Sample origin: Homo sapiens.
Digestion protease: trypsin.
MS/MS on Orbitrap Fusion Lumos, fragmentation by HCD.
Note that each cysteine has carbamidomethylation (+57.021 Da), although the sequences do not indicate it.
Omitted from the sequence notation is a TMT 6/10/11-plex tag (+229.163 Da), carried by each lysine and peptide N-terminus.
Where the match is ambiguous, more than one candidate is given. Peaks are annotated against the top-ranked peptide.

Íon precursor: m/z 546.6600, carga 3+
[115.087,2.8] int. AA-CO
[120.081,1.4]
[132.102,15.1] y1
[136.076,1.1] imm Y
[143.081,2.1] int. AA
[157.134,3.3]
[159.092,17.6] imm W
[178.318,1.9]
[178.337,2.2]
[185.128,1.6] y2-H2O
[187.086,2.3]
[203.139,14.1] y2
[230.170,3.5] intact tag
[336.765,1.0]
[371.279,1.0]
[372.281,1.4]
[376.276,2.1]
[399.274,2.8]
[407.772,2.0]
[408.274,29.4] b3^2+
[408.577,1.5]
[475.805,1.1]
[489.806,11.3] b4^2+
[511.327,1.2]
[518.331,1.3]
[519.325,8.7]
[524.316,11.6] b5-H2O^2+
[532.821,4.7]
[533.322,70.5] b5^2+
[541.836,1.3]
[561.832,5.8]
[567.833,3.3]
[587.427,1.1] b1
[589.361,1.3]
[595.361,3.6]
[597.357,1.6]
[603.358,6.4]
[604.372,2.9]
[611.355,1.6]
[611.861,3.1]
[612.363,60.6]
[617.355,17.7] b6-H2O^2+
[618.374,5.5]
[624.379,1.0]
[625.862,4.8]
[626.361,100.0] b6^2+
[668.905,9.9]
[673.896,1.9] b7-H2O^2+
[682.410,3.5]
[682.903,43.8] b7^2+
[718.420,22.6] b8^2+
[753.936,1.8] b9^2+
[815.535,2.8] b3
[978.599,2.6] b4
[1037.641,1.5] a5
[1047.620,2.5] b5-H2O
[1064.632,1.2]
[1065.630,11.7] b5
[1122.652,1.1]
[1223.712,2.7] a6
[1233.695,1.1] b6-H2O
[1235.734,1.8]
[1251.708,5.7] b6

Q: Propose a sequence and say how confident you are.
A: KIDYSWIAAL (0.99)

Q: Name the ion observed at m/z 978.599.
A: The annotation at m/z 978.599 is b4, which stands for the first 4 residues (KIDY), charge 1+.

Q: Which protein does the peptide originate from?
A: WD repeat-containing protein 75 (WDR75, Q8IWA0), residues 821 to 830.

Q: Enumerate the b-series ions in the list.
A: b1, b3, b4, b5, b6, b7, b8 and b9.

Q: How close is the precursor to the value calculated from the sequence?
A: The expected m/z is 546.6604, making the error -0.8 ppm.